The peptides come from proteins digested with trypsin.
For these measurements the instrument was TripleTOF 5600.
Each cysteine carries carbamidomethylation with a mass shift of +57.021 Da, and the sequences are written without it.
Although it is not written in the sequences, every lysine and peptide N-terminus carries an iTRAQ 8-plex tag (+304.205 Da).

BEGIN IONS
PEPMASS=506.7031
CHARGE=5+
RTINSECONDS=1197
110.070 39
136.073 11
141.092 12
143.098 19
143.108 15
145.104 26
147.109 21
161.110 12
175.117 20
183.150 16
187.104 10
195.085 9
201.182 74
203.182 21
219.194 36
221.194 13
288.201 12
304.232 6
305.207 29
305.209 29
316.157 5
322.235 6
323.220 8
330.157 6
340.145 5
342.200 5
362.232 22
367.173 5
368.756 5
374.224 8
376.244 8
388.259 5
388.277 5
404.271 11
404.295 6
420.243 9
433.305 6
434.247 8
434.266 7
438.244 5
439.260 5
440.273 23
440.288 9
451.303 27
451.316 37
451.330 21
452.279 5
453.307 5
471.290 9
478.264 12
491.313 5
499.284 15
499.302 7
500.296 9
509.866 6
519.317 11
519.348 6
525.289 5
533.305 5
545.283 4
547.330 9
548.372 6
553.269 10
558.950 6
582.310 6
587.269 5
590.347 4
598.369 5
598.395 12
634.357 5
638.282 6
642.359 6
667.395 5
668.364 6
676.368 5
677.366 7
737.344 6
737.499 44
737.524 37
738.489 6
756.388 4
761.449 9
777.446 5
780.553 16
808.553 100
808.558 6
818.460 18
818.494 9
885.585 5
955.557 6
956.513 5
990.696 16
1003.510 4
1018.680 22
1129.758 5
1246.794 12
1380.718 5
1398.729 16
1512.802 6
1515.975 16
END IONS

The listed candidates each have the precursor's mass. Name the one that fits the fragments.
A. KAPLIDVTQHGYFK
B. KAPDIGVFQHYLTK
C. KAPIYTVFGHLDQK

The peptide is KAPLIDVTQHGYFK (A). The b and y ion matches total 13 for A, 5 for B and 5 for C.

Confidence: 99%
Ions assigned:
110.070 immonium H
136.073 immonium Y
305.209 cleaved tag
342.200 internal-LID
367.173 internal-TQH
433.305 y1-H2O
451.316 y1
453.307 b3 2+
478.264 y5 2+
590.347 b11 3+
598.395 y2
642.359 y8 2+
737.524 b1
761.449 y3
780.553 a2
808.553 b2
818.460 y4
990.696 a4
1018.680 b4
1246.794 b6
1380.718 y9-H2O
1398.729 y9